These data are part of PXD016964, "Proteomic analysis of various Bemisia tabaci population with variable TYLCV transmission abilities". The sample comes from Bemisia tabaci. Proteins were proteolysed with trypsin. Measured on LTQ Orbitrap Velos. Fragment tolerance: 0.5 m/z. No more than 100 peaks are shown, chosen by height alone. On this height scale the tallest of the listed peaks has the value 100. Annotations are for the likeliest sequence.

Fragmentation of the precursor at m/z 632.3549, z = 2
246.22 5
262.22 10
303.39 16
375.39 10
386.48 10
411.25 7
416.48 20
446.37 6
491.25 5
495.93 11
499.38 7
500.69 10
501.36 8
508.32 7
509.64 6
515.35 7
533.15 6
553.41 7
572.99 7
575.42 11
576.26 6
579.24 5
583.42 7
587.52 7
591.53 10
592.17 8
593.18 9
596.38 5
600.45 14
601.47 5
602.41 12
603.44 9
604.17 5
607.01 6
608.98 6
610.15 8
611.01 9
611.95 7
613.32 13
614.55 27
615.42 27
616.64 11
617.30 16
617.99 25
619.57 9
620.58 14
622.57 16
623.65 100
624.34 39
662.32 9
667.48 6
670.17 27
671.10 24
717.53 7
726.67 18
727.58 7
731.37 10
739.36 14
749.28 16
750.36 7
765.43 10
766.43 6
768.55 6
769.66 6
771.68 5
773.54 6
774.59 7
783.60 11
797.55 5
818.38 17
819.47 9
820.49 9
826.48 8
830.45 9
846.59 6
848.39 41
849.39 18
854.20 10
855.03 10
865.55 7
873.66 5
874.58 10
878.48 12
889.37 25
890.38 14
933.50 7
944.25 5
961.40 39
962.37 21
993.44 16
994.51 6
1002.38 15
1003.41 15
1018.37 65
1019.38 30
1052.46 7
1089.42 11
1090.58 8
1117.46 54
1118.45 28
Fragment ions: y2 = 246.22 | y5 = 515.35 | y10^2 = 575.42 | y6 = 602.41 | precursor-H2O^2 = 623.65 | precursor-NH3^2 = 624.34 | b5 = 662.32 | b6 = 749.28 | b6 13C = 750.36 | y7 = 765.43 | y7 13C = 766.43 | b7 = 848.39 | b7 13C = 849.39 | y8 = 878.48 | b8 = 961.40 | b8 13C = 962.37 | y9 = 993.44 | y9 13C = 994.51 | b9 = 1018.37 | b9 13C = 1019.38 | b10 = 1117.46 | b10 13C = 1118.45
ID: NRDLYSVLGVK
How sure: 0.99
Modified residues: none; Elemental formula: C56H94N16O17; Monoisotopic mass: 1262.6983 Da; Precursor error: -2.4 ppm; Backbone bonds with an ion: 10 of 10; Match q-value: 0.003; Protein's organism: Bemisia tabaci; Measured neutral mass: 1262.695 Da; Peptide ends: one end was not made by the enzyme; Residues the ladder does not order: none